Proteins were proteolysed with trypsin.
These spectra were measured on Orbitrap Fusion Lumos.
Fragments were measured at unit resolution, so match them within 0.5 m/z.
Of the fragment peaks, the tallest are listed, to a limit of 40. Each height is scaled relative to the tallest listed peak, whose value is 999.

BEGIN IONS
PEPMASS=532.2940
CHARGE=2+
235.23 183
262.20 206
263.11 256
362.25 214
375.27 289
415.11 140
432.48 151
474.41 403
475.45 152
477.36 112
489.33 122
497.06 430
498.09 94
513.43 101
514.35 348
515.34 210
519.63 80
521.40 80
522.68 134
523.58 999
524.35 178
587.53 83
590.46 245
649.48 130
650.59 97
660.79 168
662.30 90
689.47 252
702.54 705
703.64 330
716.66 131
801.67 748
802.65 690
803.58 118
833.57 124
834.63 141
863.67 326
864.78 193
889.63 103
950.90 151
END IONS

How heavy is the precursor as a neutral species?
1062.573 Da, calculated as (m/z − 1.00728) × 2.

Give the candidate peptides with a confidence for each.
1) DFVDIVLSR, 99%

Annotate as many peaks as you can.
235.23: a2, 262.20: y2, 263.11: b2, 362.25: b3, 375.27: y3, 474.41: y4, 475.45: y4 M+1, 477.36: b4, 523.58: p-H2O 2+, 587.53: y5, 590.46: b5, 689.47: b6, 702.54: y6, 703.64: y6 M+1, 801.67: y7, 889.63: b8

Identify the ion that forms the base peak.
mz=523.58; ion=p-H2O 2+; description=the whole peptide after loss of water

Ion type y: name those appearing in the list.
y2, y3, y4, y5, y6 and y7.